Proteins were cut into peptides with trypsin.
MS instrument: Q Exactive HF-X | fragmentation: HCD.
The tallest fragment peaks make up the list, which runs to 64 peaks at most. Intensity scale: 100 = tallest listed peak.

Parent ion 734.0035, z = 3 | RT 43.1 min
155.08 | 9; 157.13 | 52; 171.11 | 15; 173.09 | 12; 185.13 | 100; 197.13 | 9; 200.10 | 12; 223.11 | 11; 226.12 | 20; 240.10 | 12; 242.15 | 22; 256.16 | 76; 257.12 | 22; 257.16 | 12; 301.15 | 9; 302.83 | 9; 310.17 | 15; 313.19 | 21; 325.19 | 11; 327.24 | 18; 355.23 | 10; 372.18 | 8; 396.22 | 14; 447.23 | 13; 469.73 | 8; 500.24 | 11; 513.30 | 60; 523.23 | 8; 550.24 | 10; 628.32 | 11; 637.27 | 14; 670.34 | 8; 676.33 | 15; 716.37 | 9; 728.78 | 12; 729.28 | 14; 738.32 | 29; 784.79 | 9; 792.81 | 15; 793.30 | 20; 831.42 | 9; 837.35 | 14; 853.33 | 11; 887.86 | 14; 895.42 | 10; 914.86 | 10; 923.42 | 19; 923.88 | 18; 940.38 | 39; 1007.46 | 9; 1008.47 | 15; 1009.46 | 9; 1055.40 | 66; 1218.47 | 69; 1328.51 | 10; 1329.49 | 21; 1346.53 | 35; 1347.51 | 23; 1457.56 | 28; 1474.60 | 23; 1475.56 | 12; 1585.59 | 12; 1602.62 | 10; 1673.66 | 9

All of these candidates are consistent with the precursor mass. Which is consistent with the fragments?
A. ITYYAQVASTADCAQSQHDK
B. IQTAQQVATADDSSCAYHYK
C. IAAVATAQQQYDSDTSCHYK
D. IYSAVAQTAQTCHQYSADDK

Option C.

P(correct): 0.99
Labelled peaks:
155.08 → int AT-H2O
157.13 → a(2)
171.11 → int AV
173.09 → int AT
185.13 → b(2)
200.10 → int AQ
242.15 → int AAV
256.16 → b(3)
257.12 → int QQ
301.15 → int TAQ
310.17 → y(2)
313.19 → int AAVA
327.24 → a(4)
355.23 → b(4)
372.18 → int ATAQ
447.23 → y(3)
550.24 → y(4)
637.27 → y(5)
728.78 → y(12)-H2O 2+
729.28 → y(12)-NH3 2+
738.32 → y(6)
792.81 → y(13)-H2O 2+
793.30 → y(13)-NH3 2+
837.35 → y(14) 2+
887.86 → y(15) 2+
914.86 → y(16)-NH3 2+
940.38 → y(8)
1055.40 → y(9)
1218.47 → y(10)
1328.51 → y(11)-H2O
1329.49 → y(11)-NH3
1346.53 → y(11)
1457.56 → y(12)-NH3
1474.60 → y(12)
1673.66 → y(14)